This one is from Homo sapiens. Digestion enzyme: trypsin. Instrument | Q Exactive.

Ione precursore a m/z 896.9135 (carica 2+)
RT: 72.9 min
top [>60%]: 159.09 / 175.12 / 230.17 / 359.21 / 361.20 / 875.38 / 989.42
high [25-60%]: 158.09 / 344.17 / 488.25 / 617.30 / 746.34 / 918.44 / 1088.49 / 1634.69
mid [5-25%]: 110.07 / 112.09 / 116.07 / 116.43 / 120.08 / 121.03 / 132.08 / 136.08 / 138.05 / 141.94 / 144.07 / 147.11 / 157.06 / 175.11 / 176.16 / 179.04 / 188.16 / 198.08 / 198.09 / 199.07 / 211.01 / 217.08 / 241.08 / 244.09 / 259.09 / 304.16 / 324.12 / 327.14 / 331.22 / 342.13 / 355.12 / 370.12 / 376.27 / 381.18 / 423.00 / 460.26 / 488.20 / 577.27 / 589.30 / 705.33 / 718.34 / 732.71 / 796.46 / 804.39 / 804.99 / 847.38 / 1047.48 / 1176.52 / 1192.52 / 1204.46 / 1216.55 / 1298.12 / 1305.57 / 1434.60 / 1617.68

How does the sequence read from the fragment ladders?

Precursor neutral mass is 1791.812 Da (m/z 896.9135, charge state 2+).

y series from the C-terminal end, starting value H2O + H+ (19.018):
y1 175.12: +156.10 = R
y2 361.20: +186.08 = W
y4 577.27: +216.07 = a gap that may be D + T, or E + S (this step gives no order)
y5 705.33: +128.06 = Q
y6 804.39: +99.06 = V
y7 918.44: +114.05 = N
y8 1047.48: +129.04 = E
y9 1176.52: +129.04 = E
y10 1305.57: +129.05 = E
y11 1434.60: +129.03 = E
Final y -> MH+: 358.22 = E with the terminal +229.16

b series (read from the N-terminus; start 1.007, a proton):
b1 359.21: +358.20 = E with the terminal +229.16
b2 488.25: +129.04 = E
b3 617.30: +129.05 = E
b4 746.34: +129.04 = E
b5 875.38: +129.04 = E
b6 989.42: +114.04 = N
b7 1088.49: +99.07 = V
b8 1216.55: +128.06 = Q

What the steps support is (tmt)-EEEEENVQ(216.07 Da)WR; they leave the rest open.

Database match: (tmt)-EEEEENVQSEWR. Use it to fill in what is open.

- SE: calculated 216.075, observed 216.07
The whole peptide comes to 1791.811 Da, against 1791.812 measured.

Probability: 0.99
Fragment assignments: 112.09 (imm R-NH3) | 158.09 (y(1)-NH3) | 159.09 (imm W) | 175.12 (y(1)) | 199.07 (SE-H2O internal) | 217.08 (SE internal) | 230.17 (cleaved tag) | 241.08 (EE-H2O internal) | 244.09 (EN internal) | 259.09 (EE internal) | 331.22 (a(1)) | 344.17 (y(2)-NH3) | 359.21 (b(1)) | 361.20 (y(2)) | 460.26 (a(2)) | 488.25 (b(2)) | 577.27 (y(4)) | 589.30 (a(3)) | 617.30 (b(3)) | 705.33 (y(5)) | 718.34 (a(4)) | 746.34 (b(4)) | 804.39 (y(6)) | 847.38 (a(5)) | 875.38 (b(5)) | 918.44 (y(7)) | 989.42 (b(6)) | 1047.48 (y(8)) | 1088.49 (b(7)) | 1176.52 (y(9)) | 1216.55 (b(8)) | 1305.57 (y(10)) | 1434.60 (y(11))